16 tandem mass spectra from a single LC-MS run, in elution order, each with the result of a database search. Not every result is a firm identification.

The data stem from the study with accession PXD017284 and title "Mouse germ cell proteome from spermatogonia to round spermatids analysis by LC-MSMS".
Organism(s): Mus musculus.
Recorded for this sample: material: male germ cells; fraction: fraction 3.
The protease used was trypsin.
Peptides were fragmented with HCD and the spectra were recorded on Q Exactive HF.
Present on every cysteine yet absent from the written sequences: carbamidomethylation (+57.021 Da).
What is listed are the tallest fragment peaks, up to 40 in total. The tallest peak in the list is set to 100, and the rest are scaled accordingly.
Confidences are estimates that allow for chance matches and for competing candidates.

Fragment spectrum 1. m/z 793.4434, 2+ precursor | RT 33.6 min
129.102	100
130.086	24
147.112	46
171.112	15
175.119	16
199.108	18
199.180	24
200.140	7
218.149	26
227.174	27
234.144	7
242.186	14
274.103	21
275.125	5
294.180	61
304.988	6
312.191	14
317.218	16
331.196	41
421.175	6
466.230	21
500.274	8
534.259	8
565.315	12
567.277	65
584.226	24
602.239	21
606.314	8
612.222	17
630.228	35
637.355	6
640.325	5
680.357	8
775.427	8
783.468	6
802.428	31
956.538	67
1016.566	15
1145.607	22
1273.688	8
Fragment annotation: {"y1-18": 129.102, "y1-17": 130.086, "y1": 147.112, "a2": 171.112, "b2": 199.108, "y2": 234.144, "b3-18": 294.180, "b3": 312.191, "y3": 331.196, "y10-17^2": 500.274, "y6": 606.314, "y12^2": 637.355, "b7": 783.468, "y8": 802.428, "y10": 1016.566, "y11": 1145.607, "y12": 1273.688}
Leading candidate: TPIKETLPVSSTPSK isolated at M+1, near certain, 99%
Molecular formula: C70H121N17O24
Cleavages seen: 9 of 14

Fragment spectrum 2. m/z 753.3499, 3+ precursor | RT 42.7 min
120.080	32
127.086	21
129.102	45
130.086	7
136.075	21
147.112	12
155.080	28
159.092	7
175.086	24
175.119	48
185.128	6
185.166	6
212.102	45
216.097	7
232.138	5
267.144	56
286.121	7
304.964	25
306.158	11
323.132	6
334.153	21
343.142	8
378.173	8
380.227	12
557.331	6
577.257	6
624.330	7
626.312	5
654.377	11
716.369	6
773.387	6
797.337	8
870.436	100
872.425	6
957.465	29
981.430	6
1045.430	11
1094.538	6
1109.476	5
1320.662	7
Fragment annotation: {"a2": 127.086, "imm Y": 136.075, "b2": 155.080, "y1": 175.119, "b3": 212.102, "int. QS": 216.097, "int. PGM": 286.121, "b4": 343.142, "y7": 716.369, "y8": 773.387, "y9": 870.436, "y10": 957.465, "y11": 1094.538}
Leading candidate: GPGMLQSYSQNHSPGAAGNLDR isolated at M+1, very likely, 90%
Molecular formula: C93H145N31O33S
Cleavages seen: 9 of 21

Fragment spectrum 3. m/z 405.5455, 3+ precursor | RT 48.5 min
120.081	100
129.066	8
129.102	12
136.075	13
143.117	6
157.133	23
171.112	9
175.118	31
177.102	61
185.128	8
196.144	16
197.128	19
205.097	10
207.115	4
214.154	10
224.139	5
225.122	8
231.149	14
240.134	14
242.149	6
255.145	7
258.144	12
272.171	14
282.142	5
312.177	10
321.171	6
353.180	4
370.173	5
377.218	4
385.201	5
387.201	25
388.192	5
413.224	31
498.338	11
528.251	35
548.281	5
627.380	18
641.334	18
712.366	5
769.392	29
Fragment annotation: no assignments
Leading candidate: unassigned

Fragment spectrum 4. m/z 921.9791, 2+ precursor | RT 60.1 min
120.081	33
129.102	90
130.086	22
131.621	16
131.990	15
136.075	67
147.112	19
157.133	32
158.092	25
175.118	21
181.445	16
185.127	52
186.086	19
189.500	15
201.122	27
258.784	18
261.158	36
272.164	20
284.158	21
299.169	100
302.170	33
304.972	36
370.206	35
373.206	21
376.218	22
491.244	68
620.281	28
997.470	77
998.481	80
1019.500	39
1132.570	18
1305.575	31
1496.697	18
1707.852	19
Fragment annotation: {"y1-18": 129.102, "y1-17": 130.086, "y1": 147.112, "a2": 157.133, "b2": 185.127, "b3": 299.169, "b4": 370.206, "y3": 376.218, "y4": 491.244, "y5": 620.281, "y9": 1019.500, "y10": 1132.570}
Leading candidate: ALNALNNLSVNVEN[Deamidated]QTK, near certain, 98%
Molecular formula: C77H131N23O29
Cleavages seen: 9 of 16

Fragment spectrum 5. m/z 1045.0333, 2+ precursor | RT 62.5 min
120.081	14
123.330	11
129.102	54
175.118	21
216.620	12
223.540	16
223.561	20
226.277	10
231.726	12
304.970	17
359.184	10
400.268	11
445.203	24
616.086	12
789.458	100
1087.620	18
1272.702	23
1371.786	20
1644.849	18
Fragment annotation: {"y1": 175.118, "b4": 445.203, "y6": 789.458, "y9": 1087.620, "y11": 1272.702, "y12": 1371.786, "y15": 1644.849}
Leading candidate: KSNN[Deamidated]GTDVNAGQIPQLLYR, very likely, 85%; alternatively other, long shot, 15%
Molecular formula: C89H145N27O31
Cleavages seen: 6 of 18

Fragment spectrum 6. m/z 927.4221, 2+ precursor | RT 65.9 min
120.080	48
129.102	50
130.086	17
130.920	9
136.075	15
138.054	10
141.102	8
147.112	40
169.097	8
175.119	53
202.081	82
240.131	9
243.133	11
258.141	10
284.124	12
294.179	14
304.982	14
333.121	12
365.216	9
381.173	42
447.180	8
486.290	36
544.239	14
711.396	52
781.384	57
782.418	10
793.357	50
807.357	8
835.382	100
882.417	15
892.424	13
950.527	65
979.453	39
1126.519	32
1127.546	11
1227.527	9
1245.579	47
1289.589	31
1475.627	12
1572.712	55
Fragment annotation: {"imm F": 120.080, "y1-18": 129.102, "y1-17": 130.086, "y1": 147.112, "b2": 202.081, "y2": 294.179, "b3": 333.121, "y3": 365.216, "y7": 781.384, "y11": 1245.579}
Leading candidate: SNMFGAPEHTPDFGAFK isolated at M+1, very likely, 85%; alternatively other, long shot, 15%
Molecular formula: C84H117N21O25S
Cleavages seen: 7 of 16

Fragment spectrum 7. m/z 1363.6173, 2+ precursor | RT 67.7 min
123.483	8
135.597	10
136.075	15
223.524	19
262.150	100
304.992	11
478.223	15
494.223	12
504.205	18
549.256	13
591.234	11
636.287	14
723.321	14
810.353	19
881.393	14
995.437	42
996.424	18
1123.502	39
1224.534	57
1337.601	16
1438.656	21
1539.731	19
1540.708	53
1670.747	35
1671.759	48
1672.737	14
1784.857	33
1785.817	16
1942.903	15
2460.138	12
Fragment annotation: {"imm Y": 136.075, "y2": 262.150, "y4": 478.223, "b5-18": 504.205, "y5": 549.256, "b6-18": 591.234, "y6": 636.287, "y7": 723.321, "y8": 810.353, "y9": 881.393, "y10": 995.437, "y11": 1123.502, "y12": 1224.534, "y13": 1337.601, "y14": 1438.656, "y15": 1539.731, "y16": 1670.747, "y16 M+1": 1671.759}
Leading candidate: ETAGYSSSSALMTTLTQNASSSATDSR isolated at M+2, near certain, 99%
Molecular formula: C108H178N32O48S
Cleavages seen: 14 of 26

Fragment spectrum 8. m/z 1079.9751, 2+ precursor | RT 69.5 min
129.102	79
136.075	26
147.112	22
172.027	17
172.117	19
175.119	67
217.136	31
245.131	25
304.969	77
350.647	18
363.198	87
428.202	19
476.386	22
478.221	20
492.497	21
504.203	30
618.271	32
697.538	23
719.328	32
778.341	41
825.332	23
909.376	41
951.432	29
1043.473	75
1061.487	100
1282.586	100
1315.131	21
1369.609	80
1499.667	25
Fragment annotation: {"imm Y": 136.075, "y1": 175.119, "a2": 217.136, "b2": 245.131, "y3": 363.198, "b4-18": 428.202, "y4": 478.221, "y6": 778.341, "y7": 909.376, "y10": 1282.586, "y11": 1369.609}
Leading candidate: MLNSNTESPYLMWNN[Deamidated]STR, very likely, 90%
Molecular formula: C91H139N25O32S2
Cleavages seen: 8 of 17

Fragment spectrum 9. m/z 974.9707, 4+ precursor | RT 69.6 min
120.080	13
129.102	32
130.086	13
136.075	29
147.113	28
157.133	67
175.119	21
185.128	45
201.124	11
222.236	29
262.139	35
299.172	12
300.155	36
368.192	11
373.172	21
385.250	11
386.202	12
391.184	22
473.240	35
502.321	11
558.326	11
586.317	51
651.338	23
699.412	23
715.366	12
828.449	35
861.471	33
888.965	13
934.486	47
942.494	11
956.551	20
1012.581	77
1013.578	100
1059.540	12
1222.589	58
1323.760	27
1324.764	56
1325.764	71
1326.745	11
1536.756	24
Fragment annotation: {"imm F": 120.080, "y1-18": 129.102, "y1-17": 130.086, "y1": 147.113, "a2": 157.133, "b2": 185.128, "y2": 262.139, "b3": 299.172, "b4-18": 368.192, "y3-18": 373.172, "b4": 386.202, "y3": 391.184, "y5": 651.338, "b17^2": 888.965, "y8": 934.486}
Leading candidate: AINSLGIHVLDSSRPTDPLSHSSNCSSEPSVFIEDK isolated at M+1, very likely, 90%
Molecular formula: C165H263N47O60S
Cleavages seen: 9 of 35

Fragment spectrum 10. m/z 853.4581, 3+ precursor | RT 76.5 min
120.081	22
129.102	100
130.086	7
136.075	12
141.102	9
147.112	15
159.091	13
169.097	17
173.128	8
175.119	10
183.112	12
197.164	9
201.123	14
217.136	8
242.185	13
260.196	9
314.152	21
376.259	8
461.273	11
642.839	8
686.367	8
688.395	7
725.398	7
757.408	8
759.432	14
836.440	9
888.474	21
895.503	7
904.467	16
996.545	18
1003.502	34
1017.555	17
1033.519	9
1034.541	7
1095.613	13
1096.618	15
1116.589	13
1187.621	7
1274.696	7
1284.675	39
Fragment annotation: {"imm F": 120.081, "y1-18": 129.102, "y1-17": 130.086, "int. PA-28": 141.102, "y1": 147.112, "int. PA": 169.097, "int. IS-28": 173.128, "int. IS-18": 183.112, "int. IS": 201.123, "b2": 242.185, "y2": 260.196, "y4": 461.273, "y12^2": 642.839, "b6": 686.367, "y6": 688.395, "b7": 757.408, "y7": 759.432, "y8": 888.474, "b8": 904.467, "y9": 1003.502, "b9": 1017.555, "y10": 1116.589, "y11": 1187.621, "b11": 1274.696, "y12": 1284.675}
Leading candidate: KISELDAFLKEPALN[Deamidated]EANLSNLK, near certain, 99%
Molecular formula: C114H188N28O38
Cleavages seen: 15 of 22

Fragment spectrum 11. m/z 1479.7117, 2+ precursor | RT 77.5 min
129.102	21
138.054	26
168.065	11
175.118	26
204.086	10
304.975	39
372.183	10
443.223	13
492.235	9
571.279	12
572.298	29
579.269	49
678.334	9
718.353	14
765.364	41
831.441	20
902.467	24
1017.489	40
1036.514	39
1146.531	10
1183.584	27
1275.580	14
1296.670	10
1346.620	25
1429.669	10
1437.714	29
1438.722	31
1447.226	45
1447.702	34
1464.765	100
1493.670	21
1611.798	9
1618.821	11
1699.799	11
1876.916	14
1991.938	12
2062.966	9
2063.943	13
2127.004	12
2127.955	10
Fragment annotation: {"y1": 175.118, "b3": 372.183, "b4": 443.223, "y4": 492.235, "b5": 571.279, "y5": 579.269, "y6": 678.334, "b6": 718.353, "y7": 765.364, "b7": 831.441, "b8": 902.467, "b9": 1017.489, "y10": 1036.514, "b10": 1146.531, "y11": 1183.584, "b11": 1275.580, "y12": 1296.670, "b12": 1346.620, "y14": 1464.765, "b13": 1493.670, "y15": 1611.798, "y18-64": 1876.916, "b18-17": 1991.938, "b19-17": 2062.966, "y20": 2127.004}
Leading candidate: KDQAQFLADEEAM[Oxidation]PALFSALSVSSTER isolated at M+1, near certain, 99%
Molecular formula: C127H201N33O46S
Cleavages seen: 19 of 26

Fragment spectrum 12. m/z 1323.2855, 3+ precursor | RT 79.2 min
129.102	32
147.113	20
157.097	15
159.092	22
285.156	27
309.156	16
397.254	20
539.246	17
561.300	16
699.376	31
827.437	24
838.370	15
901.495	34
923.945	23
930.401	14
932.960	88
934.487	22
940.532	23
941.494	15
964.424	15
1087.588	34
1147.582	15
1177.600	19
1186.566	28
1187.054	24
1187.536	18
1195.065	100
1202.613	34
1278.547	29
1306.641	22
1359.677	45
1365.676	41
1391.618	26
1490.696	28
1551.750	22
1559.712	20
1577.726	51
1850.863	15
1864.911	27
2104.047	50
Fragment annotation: {"a2": 129.102, "y1": 147.113, "b2": 157.097, "imm W": 159.092, "b3": 285.156, "int. PPN": 309.156, "y3": 397.254, "int. YDFL": 539.246, "b5": 561.300, "y6": 699.376, "y7": 827.437, "y9": 1087.588, "y20^2": 1195.065, "y10": 1202.613, "b11": 1278.547, "y11": 1365.676, "b12": 1391.618, "b13": 1490.696, "y12": 1551.750, "b14-18": 1559.712, "b14": 1577.726, "y15": 1850.863}
Leading candidate: VGQYLKDEDDDLVSPPNTEGNQWYDFLQNSTHLK isolated at M+2, near certain, 99%
Molecular formula: C175H257N45O61
Cleavages seen: 16 of 33

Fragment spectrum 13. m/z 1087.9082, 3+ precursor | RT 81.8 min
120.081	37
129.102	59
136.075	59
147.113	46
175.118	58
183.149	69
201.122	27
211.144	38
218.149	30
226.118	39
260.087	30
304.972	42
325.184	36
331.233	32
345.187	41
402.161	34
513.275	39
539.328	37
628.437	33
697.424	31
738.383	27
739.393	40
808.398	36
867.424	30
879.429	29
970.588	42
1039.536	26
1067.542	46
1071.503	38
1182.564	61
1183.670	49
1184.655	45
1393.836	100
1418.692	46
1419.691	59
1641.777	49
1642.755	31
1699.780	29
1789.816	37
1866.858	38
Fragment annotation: {"y1-18": 129.102, "y1": 147.113, "int. PI-28": 183.149, "y2-17": 201.122, "int. PI": 211.144, "y2": 218.149, "int. PQ": 226.118, "int. N[Deamidated]GS": 260.087, "int. PIN": 325.184, "y3": 331.233, "b3": 345.187, "b5": 513.275, "y6": 628.437, "y13^2": 697.424, "b7": 738.383, "b7 M+1": 739.393, "b8": 867.424, "y9": 970.588, "b10": 1067.542, "b11": 1182.564, "y13": 1393.836, "b16": 1641.777, "b19": 1866.858}
Leading candidate: STRPAPQESLN[Deamidated]GSLSDGPAPINVENVALLLAK isolated at M+2, very likely, 90%
Molecular formula: C141H235N39O49
Cleavages seen: 13 of 31

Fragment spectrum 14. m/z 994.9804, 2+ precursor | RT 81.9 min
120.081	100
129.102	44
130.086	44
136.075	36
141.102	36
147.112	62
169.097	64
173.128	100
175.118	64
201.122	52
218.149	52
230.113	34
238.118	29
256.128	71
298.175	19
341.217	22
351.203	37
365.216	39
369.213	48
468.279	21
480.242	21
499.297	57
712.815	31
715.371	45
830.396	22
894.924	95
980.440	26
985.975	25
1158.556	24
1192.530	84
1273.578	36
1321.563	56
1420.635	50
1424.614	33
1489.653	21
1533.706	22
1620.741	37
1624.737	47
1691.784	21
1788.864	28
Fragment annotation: no assignments
Leading candidate: none found

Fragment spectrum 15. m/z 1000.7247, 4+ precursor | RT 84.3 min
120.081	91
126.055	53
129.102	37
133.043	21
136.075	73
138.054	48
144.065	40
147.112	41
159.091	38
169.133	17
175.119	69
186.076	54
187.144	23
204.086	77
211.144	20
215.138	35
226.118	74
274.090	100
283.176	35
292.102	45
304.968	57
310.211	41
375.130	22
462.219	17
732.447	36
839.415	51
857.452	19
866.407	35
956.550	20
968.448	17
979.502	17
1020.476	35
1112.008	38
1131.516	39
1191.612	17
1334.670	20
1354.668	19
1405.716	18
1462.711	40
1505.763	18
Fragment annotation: {"imm F": 120.081, "y1-18": 129.102, "imm C(cam)": 133.043, "imm Y": 136.075, "y1": 147.112, "a2": 187.144, "b2": 215.138, "b3-18": 310.211, "y4": 462.219, "y7": 839.415, "b9": 857.452, "y8": 968.448, "y19^2": 1112.008, "y9": 1131.516}
Leading candidate: LTLACGGIALNSFDDLNPDCLGHAELVYEYTLGEEK isolated at M+2, toss-up, 60%; alternatively other, toss-up, 40%

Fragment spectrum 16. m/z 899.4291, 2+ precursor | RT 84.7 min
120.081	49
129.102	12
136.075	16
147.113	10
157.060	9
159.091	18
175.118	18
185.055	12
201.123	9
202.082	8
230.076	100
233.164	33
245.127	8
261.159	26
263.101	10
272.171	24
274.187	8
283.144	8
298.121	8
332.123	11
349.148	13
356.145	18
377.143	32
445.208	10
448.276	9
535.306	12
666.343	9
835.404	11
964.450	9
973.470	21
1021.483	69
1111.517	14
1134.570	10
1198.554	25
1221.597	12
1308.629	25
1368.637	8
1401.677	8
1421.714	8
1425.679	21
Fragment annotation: {"imm F": 120.081, "y1-18": 129.102, "y1": 147.113, "int. LS": 201.123, "a2": 202.082, "b2": 230.076, "int. FL-28": 233.164, "int. FL": 261.159, "int. N[Deamidated]F": 263.101, "a3": 349.148, "int. PEE": 356.145, "b3": 377.143, "y4": 448.276, "y5": 535.306, "y6": 666.343, "y9": 1021.483, "y10": 1134.570, "y11": 1221.597, "y12": 1308.629, "y13": 1421.714}
Leading candidate: NN[Deamidated]FLSSLPEEMSSLTK, toss-up, 55%; alternatively N[Deamidated]NFLSSLPEEMSSLTK, toss-up, 40%